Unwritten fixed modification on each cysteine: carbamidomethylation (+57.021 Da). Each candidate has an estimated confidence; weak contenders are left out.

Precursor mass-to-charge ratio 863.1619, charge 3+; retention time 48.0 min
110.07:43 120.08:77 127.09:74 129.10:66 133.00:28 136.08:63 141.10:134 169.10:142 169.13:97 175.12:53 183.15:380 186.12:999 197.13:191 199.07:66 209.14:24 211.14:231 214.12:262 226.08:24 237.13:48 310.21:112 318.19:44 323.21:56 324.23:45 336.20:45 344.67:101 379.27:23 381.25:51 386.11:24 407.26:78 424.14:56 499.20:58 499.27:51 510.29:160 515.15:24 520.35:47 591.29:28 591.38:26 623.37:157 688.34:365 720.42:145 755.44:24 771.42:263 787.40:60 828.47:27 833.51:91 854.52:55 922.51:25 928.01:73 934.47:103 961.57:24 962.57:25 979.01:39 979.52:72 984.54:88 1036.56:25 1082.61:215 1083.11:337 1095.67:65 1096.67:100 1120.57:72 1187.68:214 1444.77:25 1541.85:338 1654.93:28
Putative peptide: NVPLPVIAELPPKVSVFVPPRDGF [almost certain]
Precursor mass error: +2.5 ppm | Intensity explained: 73% | Bonds covered: 10 of 23 | Measured neutral mass: 2586.464 Da
Marked peaks: imm. F 120.08 | VP-CO internal 169.13 | PL-CO internal 183.15 | a(2)+ 186.12 | VP internal 197.13 | PL internal 211.14 | b(2)+ 214.12 | VPL internal 310.21 | PPK internal 323.21 | y(6)++ 344.67 | PVIA internal 381.25 | VPLP internal 407.26 | PVIAE internal 510.29 | PLPVI internal 520.35 | PLPVIA internal 591.38 | PVIAEL internal 623.37 | y(6)+ 688.34 | y(14)++ 771.42 | y(7)+ 787.40 | y(17)++ 928.01 | y(8)+ 934.47 | y(18)++ 984.54 | y(20)++ 1082.61 | y(20)++ isotope 1083.11 | y(10)+ 1120.57 | y(22)++ 1187.68 | y(14)+ 1541.85 | y(15)+ 1654.93

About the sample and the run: Origin (species): Homo sapiens. Sample details: material: urine; clinical group: healthy; extract: protein fraction (ultrafiltration retentate, digested); fraction: fraction 6; method: LC-MS/MS, Q Exactive. Fragmentation type: HCD.